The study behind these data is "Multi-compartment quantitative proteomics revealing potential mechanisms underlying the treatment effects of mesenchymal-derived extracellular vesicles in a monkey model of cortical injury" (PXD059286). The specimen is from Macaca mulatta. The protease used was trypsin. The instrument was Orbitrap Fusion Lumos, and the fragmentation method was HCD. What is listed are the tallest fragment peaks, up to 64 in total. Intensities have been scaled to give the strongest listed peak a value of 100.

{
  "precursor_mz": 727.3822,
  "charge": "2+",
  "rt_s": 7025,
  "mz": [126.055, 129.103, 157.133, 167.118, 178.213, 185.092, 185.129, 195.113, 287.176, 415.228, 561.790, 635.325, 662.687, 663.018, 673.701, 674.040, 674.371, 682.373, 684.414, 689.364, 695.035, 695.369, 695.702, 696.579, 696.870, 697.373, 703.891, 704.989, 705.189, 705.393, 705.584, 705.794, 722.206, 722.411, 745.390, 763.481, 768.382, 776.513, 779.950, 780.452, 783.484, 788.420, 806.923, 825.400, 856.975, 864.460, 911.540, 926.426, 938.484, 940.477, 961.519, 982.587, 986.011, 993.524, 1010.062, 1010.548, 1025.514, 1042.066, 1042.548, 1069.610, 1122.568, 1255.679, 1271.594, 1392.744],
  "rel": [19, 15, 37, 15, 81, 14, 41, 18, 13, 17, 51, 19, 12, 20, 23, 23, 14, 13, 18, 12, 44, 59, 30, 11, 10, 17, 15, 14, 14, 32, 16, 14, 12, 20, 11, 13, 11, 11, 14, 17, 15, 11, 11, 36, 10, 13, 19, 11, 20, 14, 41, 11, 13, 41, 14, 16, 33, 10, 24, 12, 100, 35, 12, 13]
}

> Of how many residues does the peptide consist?
The peptide has 13 residues.

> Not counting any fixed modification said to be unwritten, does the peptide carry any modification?
None to report.

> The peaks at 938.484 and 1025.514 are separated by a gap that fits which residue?
Gap of 87.030 observed, consistent with residue mass 87.032 for serine (S).

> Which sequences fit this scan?
ALFPSLGTYDLEK (confidence 0.99)

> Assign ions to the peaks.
{"y6": 768.382, "y7": 825.400, "y8": 938.484, "y9": 1025.514, "y10": 1122.568, "y10^2": 561.790, "y11^2": 635.325, "b2": 185.129, "y1-H2O": 129.103, "b2-H2O": 167.118, "a2": 157.133}

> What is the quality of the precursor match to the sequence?
theoretical_mz=727.3823; error=-0.1 ppm.

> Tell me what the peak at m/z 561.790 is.
The peak at m/z 561.790 belongs to y10^2, i.e. the last 10 residues (PSLGTYDLEK), charge 2+.

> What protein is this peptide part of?
Endogenous retrovirus group MER34 member 1, envelope (ERVMER34-1, F7HQY4), residues 374 to 386; it is shared, with other genes numbering 1.

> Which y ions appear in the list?
y6, y7, y8, y9, y10 and y11.